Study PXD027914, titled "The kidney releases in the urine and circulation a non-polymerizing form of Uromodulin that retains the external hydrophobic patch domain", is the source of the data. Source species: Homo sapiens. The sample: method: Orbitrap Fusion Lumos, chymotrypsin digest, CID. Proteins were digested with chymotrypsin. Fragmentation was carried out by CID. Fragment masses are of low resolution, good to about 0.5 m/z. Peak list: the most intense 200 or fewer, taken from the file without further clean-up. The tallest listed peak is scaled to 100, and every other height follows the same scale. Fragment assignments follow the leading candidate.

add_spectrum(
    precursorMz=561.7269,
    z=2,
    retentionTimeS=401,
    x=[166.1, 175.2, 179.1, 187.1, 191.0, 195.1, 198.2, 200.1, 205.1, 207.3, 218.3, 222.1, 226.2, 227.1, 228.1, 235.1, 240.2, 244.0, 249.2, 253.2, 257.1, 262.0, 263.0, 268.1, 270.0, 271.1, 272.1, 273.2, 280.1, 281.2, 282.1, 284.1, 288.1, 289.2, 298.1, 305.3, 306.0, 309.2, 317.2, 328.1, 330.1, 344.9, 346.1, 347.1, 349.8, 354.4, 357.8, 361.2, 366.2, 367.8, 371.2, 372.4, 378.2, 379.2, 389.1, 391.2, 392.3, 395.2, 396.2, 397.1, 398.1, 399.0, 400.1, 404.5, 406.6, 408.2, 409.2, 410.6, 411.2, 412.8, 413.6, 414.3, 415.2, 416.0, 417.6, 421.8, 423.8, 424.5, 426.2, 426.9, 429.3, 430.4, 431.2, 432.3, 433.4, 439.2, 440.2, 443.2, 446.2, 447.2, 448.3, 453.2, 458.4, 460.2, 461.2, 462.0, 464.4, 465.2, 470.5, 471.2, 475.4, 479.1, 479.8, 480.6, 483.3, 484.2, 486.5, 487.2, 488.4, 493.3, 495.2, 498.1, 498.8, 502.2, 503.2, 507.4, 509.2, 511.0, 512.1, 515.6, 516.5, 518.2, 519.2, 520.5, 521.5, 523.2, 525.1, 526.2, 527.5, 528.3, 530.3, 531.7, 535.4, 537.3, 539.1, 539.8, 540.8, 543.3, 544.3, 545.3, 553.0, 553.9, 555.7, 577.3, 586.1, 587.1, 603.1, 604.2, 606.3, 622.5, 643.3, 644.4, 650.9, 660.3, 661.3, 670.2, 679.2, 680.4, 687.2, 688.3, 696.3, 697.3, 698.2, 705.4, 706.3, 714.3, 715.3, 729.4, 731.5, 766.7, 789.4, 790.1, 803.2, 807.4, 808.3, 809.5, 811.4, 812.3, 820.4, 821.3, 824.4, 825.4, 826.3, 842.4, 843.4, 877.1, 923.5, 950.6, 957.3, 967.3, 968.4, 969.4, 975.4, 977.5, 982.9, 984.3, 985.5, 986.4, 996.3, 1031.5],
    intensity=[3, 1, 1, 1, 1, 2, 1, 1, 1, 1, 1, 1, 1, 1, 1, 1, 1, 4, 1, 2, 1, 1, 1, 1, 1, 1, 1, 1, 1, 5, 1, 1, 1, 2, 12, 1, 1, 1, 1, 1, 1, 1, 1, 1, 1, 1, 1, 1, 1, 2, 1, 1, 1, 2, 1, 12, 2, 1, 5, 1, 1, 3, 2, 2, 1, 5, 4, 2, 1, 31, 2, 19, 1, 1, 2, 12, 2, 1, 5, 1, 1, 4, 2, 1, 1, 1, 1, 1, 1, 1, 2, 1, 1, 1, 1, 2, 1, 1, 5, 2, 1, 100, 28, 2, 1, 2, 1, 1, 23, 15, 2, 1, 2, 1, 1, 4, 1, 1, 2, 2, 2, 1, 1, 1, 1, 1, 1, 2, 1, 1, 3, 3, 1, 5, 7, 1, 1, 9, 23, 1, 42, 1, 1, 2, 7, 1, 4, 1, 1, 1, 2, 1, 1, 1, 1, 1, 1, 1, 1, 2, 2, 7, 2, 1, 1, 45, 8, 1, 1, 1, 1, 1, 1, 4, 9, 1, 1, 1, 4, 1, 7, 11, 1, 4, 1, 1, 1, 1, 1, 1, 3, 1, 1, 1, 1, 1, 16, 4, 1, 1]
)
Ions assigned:
  166.1 y1
  281.2 y2
  537.3 y4
  825.4 y6
  985.5 y7
  493.3 y7^2
  298.1 b2
  426.2 b3
  586.1 b4
  714.3 b5
  842.4 b6
  421.8 b6^2
  479.1 b7^2
  391.2 y3-H2O
  807.4 y6-H2O
  808.3 y6-NH3
  968.4 y7-NH3
  408.2 b3-H2O
  824.4 b6-H2O
  412.8 b6-H2O^2 or y6^2
  553.0 precursor-H2O^2
  392.3 y3-H2O+i
  587.1 b4+i
  715.3 b5+i
  809.5 y6-NH3+i
  826.3 y6+i
  843.4 b6+i
  969.4 y7-NH3+i
  986.4 y7+i
Match: HC[Carbamidomethyl]QC[Carbamidomethyl]KQDF [confident]
Modifications: carbamidomethylation on C2 and carbamidomethylation on C4 | Formula: C45H67N15O15S2 | Calculated monoisotopic mass: 1121.4382 Da | Matched intensity: 55% | Source protein: Uromodulin (UMOD, P07911) | Position in protein: 314-321 | Measured neutral mass: 1121.439 Da